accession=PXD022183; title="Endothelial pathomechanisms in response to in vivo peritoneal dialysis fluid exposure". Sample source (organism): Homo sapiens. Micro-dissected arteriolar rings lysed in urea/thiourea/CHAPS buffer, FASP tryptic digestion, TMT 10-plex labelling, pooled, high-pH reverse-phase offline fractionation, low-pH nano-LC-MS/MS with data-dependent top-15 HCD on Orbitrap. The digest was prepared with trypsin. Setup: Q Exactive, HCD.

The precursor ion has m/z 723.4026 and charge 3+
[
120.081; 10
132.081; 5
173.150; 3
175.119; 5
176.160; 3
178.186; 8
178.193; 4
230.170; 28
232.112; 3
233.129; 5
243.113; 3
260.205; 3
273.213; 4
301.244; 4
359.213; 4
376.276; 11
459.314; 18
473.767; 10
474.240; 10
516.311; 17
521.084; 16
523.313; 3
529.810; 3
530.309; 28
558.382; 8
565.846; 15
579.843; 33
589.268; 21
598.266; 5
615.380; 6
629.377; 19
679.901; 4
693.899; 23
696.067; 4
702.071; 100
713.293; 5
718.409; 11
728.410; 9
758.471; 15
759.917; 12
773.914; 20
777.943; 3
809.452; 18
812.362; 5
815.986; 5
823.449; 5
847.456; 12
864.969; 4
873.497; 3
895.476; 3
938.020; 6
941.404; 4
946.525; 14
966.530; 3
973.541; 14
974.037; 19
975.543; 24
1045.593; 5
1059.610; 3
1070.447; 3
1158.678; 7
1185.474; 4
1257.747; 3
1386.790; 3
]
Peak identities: y1+ +K(tmt) = 376.276 | y2+ +M(ox) = 523.313 | b1+ +(tmt)-E = 359.213 | b2+ +D = 474.240 | b3+ +D = 589.268 | b4+ +K(tmt) = 946.525 | b4++ = 473.767 | b5+ +L = 1059.610 | b5++ = 530.309 | b6+ +V = 1158.678 | b6++ = 579.843 | b7+ +V = 1257.747 | b7++ = 629.377 | b8+ +E = 1386.790 | b8++ = 693.899 | b9++ +C(cam) = 773.914 | b10++ +V = 823.449 | y2-CH4SO+ = 459.314 | y3-CH4SO+ = 558.382 | y4-CH4SO+ = 718.409 | y5-CH4SO+ = 847.456 | y7-CH4SO+ = 1045.593 | prec-CH4SO+++ = 702.071 | cleaved tag = 230.170
Proposed peptide: (tmt)-EDDK(tmt)LVVEC(cam)VM(ox)K(tmt)
Estimated confidence: 99%
Chemical formula: C85[13C]12H165N18[15N]3O29S2
Calculated monoisotopic mass: 2167.1837 Da
Precursor error: +1.0 ppm
Intensity explained: 58%
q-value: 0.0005
Measured neutral mass: 2167.186 Da
Residues whose order the peaks leave open: none